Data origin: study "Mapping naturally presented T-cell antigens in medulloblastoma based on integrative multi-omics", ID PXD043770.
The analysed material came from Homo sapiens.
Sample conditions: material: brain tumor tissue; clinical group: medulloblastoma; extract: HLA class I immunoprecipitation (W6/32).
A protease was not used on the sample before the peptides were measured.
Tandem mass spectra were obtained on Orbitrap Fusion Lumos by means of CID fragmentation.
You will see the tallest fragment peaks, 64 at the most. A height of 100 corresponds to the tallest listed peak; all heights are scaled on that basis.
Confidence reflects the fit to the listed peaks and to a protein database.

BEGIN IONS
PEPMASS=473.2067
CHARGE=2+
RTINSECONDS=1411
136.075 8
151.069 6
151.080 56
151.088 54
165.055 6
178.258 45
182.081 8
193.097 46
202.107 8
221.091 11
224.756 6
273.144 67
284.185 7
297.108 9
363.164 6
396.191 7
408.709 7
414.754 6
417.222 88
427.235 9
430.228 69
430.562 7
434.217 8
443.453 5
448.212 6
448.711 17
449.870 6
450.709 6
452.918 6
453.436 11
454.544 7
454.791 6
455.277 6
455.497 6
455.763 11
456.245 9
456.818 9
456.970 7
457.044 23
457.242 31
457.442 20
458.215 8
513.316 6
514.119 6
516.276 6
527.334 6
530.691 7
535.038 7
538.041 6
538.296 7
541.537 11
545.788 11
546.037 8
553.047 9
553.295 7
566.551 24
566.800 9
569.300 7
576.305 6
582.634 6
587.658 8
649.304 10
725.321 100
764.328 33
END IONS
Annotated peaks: 182.081: y1 +Y, 297.108: y2 +D, 725.321: y7, 363.164: y7 2+, 221.091: b2 +GY, 649.304: b7, 764.328: b8 +D, 193.097: a2, 434.217: internal YGGR, 136.075: imm. Y
Matches: {"GYGGRASDY": "likely, 80%"}